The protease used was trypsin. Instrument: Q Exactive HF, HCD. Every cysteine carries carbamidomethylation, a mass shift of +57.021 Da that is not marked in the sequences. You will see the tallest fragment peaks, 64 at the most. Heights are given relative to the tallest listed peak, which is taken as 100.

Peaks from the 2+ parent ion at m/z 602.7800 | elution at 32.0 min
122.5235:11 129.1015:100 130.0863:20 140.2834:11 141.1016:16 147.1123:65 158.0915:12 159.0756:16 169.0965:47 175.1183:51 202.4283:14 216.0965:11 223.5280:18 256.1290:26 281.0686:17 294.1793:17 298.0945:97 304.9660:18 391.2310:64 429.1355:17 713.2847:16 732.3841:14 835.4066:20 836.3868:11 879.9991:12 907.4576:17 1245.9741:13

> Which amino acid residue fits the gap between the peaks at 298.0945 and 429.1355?
It works out to 131.0410, which fits methionine (M) (residue mass 131.0405).

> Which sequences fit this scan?
CHMVNATPFK (near certain, 99%)

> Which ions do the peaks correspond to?
y1-H2O (129.1015), y1-NH3 (130.0863), y1 (147.1123), y2 (294.1793), b2 (298.0945), y3 (391.2310), b3 (429.1355), b6 (713.2847), y8 (907.4576)

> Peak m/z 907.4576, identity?
You are looking at y8 at m/z 907.4576, which corresponds to the last 8 residues (MVNATPFK), charge 1+.